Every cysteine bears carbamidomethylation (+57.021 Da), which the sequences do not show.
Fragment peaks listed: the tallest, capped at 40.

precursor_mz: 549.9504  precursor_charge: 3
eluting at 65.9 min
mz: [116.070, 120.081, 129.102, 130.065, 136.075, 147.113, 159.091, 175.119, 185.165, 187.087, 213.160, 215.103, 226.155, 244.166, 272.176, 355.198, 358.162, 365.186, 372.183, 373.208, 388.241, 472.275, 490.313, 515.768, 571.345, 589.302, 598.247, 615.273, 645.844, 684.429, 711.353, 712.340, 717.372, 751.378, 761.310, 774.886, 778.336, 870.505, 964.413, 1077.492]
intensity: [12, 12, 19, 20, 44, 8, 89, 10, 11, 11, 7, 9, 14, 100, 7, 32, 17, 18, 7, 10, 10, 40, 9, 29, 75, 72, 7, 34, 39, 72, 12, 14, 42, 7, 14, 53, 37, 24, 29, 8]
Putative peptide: NKEQDYWLVVEPK (prob. 0.99)
Mods: none | Monoisotopic mass: 1646.8304 Da | Precursor mass error: -0.6 ppm | Intensity explained: 63% | Protein's organism: Pisum sativum | Order taken from the database: N1-E3, Q4-D5
Fragment annotation: y1 (147.113); y2 (244.166); y3 (373.208); y4 (472.275); y5 (571.345); y6 (684.429); y7 (870.505); b3 (372.183); b5 (615.273); b6 (778.336); b7 (964.413); b8 (1077.492); y1-H2O (129.102); y2-H2O (226.155); y3-H2O (355.198); b5-NH3 (598.247); b6-NH3 (761.310); internal-LV-CO (185.165); internal-LV (213.160); immonium Y (136.075); immonium W (159.091)

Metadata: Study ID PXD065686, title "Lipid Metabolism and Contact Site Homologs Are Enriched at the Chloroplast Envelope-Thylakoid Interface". The analysed material came from Lathyrus oleraceus. Conditions of this sample: material: chloroplast membrane fraction; extract: sucrose gradient membrane fraction, in-gel tryptic digest. Digestion protease: trypsin. Source instrument: Orbitrap Eclipse.